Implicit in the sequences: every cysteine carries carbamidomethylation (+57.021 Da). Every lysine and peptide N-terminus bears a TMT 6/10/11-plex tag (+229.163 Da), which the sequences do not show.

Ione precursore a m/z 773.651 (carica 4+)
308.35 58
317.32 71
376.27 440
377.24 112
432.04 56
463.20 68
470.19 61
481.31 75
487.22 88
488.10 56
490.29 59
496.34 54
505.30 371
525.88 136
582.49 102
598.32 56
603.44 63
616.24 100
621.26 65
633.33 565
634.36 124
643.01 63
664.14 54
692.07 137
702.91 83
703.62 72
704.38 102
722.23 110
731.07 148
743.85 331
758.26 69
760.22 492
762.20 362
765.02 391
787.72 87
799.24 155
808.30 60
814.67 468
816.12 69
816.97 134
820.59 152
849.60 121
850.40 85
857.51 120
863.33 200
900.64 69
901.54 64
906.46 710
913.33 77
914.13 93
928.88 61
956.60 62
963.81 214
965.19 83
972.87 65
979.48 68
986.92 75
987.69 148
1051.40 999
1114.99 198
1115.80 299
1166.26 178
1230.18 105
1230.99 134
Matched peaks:
- y1+, 376.27
- y2+, 505.30
- y3+, 633.33
- y3++, 317.32
- y4+, 762.20
- y5+, 863.33
- y6++, 496.34
- y10++, 731.07
- y11++, 787.72
- y14++, 965.19
- b7+, 979.48
- b9++, 582.49
- b12++, 760.22
- b16++, 986.92
- b17++, 1051.40
- b18++, 1114.99
- b20++, 1230.18
- y2-H2O+, 487.22
- y3-NH3+, 616.24
- y1+ M+1, 377.24
- y3+ M+1, 634.36
Match: MTEDSSVALQNILGHFQQTEQEK
P(correct): 99%
Mods: only the fixed ones | Theoretical neutral mass: 3090.5698 Da | Bond coverage: 11 of 22 | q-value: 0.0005 | From protein: Auxin transport protein BIG (PAPYR_8637, A0ABQ8UET3) | Protein positions: 2572-2594 | Taxon: Paratrimastix pyriformis | Stretches of unproven order: M1-V7, A8-L9, Q10-I12, G14-F16

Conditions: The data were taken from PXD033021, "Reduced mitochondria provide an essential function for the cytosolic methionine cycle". Taxon: Paratrimastix pyriformis. The sample: material: cells; tmt channels: differential centrifugation subcellular fractions (LOPIT). Digestion of the proteins employed trypsin. The spectra come from Orbitrap Fusion, and fragmentation was by CID. Expect fragment mass errors of up to 0.5 m/z.